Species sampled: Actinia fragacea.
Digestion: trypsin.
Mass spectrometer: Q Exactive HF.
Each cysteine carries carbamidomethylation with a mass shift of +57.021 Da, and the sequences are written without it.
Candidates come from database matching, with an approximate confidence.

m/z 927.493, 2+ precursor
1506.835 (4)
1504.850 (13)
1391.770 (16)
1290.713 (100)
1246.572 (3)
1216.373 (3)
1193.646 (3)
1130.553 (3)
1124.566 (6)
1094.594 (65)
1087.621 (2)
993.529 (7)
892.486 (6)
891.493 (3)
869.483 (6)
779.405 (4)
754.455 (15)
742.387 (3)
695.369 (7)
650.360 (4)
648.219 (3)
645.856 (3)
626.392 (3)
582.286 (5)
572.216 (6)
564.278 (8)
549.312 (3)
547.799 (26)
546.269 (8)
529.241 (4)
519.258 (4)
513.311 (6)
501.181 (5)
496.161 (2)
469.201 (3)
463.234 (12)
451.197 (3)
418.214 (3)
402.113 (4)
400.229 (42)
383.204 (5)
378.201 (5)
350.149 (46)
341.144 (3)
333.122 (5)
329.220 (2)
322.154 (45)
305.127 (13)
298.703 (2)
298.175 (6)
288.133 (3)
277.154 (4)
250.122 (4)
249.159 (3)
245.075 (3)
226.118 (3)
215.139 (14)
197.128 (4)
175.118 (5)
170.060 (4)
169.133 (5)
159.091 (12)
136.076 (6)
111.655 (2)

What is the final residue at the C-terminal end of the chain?
Arginine, R.

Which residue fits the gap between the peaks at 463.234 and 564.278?
They sit 101.044 apart, and that matches threonine (T) (residue mass 101.048).

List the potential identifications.
#1 WYLTPVPQDQIIPGAR	high

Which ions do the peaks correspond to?
175.118 is y1, 400.229 is y4, 513.311 is y5, 626.392 is y6, 754.455 is y7, 869.483 is y8, 1094.594 is y10, 547.799 is y10^2, 1193.646 is y11, 1290.713 is y12, 645.856 is y12^2, 1391.770 is y13, 1504.850 is y14, 350.149 is b2, 463.234 is b3, 564.278 is b4, 383.204 is y4-17, 546.269 is b4-18, 742.387 is b6-18, 322.154 is a2, 169.133 is internal-PV-28, 197.128 is internal-PV, 215.139 is internal-LT, 226.118 is internal-PQ, 249.159 is internal-YL-28, 277.154 is internal-YL, 298.175 is internal-TPV, 341.144 is internal-PQD, 378.201 is internal-YLT, 469.201 is internal-PQDQ, 582.286 is internal-PQDQI, 695.369 is internal-PQDQII, 136.076 is imm. Y, 159.091 is imm. W

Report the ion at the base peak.
The ion observed at m/z 1290.713 is y12. It represents the last 12 residues (PVPQDQIIPGAR), charge 1+.